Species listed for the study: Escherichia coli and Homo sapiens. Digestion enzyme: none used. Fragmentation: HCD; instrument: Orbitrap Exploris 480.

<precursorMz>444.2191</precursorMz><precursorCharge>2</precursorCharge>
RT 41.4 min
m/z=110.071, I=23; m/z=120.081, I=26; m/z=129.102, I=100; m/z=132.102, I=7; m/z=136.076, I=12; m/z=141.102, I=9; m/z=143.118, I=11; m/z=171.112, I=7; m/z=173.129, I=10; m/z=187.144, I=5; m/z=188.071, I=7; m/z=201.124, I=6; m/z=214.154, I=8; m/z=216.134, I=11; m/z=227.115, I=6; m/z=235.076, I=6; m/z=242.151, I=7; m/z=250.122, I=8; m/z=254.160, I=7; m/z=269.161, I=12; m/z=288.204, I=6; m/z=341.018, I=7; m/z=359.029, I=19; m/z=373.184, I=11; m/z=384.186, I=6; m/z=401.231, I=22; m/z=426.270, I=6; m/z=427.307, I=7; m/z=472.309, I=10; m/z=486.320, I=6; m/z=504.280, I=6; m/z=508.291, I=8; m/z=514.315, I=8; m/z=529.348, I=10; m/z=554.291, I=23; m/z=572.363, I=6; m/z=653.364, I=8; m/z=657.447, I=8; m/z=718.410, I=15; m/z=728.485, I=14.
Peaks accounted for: imm. H 110.071; y1 132.102; b2 235.076; y2 269.161; y3 384.186; y5 554.291; y6 653.364
Top hit: M[Oxidation]SVGIDHL (99%)
Intensity explained: 17%
Cleavages seen: 5 of 7
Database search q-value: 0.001
Protein's organism: Homo sapiens
Order not shown by the fragments: M1-S2, G4-I5